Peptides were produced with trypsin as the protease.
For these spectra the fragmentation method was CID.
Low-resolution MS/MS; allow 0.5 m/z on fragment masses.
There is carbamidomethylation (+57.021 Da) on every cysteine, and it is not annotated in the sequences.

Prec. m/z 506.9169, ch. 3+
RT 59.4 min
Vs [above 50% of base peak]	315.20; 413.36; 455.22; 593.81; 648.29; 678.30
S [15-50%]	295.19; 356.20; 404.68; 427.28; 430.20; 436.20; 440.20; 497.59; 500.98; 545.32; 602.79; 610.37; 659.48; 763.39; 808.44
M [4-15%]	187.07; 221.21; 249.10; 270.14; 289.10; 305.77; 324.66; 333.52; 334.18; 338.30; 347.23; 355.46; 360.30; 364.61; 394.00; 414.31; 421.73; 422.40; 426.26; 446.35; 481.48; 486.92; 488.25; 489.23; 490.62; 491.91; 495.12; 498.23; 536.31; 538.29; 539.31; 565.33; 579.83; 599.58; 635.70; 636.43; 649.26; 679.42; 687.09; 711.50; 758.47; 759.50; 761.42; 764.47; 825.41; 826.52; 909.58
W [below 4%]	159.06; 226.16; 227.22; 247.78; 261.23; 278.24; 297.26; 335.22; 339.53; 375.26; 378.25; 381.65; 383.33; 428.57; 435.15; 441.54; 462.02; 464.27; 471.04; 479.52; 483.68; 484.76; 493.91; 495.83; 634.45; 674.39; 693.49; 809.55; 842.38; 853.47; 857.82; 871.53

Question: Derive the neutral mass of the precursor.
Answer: The neutral mass is 1517.729 Da, from (m/z − 1.00728) × 3.

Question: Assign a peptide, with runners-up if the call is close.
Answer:
- RPGDIATCFADPAK, probability 0.99

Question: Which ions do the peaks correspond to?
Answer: a2 226.16, b6++ 305.77, y3 315.20, b7++ 356.20, y7++ 404.68, b4 426.26, b8-H2O++ 427.28, y4 430.20, b8++ 436.20, y8++ 455.22, b10-H2O++ 536.31, b5 539.31, b10++ 545.32, b11-H2O++ 593.81, b11++ 602.79, b6 610.37, y6 648.29, y6 M+1 649.26, b13++ 687.09, b7 711.50, y7 808.44, y7 M+1 809.55